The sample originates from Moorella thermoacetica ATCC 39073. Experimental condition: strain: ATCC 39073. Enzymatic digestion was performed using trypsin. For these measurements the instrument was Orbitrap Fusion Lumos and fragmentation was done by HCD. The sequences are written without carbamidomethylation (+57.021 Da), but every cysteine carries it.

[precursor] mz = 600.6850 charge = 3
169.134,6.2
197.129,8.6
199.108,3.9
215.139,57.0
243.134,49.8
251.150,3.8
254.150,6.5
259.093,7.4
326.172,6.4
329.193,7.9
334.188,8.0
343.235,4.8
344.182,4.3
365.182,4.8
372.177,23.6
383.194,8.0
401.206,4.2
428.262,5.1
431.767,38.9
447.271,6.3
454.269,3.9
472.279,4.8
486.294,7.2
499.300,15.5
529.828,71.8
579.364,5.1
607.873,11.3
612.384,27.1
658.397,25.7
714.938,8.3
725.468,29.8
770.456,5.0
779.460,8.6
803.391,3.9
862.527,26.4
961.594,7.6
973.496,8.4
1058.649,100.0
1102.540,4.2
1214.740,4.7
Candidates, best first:
- LEELTGVPVHLIAVGPR | 99%
Formula: C82H138N22O23; Theoretical neutral mass: 1799.0305 Da; Precursor mass error: +1.5 ppm; Explained intensity: 91%; Cleavages seen: 13 of 16; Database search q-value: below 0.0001; Stretches of unproven order: L1-E2, G15-R17
Fragment assignments: y_3 329.193, y_4 428.262, y_5 499.300, y_6 612.384, y_7 725.468, y_8 862.527, y_8²⁺ 431.767, y_9 961.594, y_10 1058.649, y_10²⁺ 529.828, y_11²⁺ 579.364, y_12 1214.740, y_12²⁺ 607.873, y_13²⁺ 658.397, y_14²⁺ 714.938, y_15²⁺ 779.460, b_2 243.134, b_3 372.177, y_15-H2O²⁺ 770.456, a_2 215.139, a_3 344.182, VP-CO internal 169.134, VP internal 197.129, HL internal 251.150, GVP internal 254.150, EE internal 259.093, PVH internal 334.188, ELTG internal 401.206, PVHL internal 447.271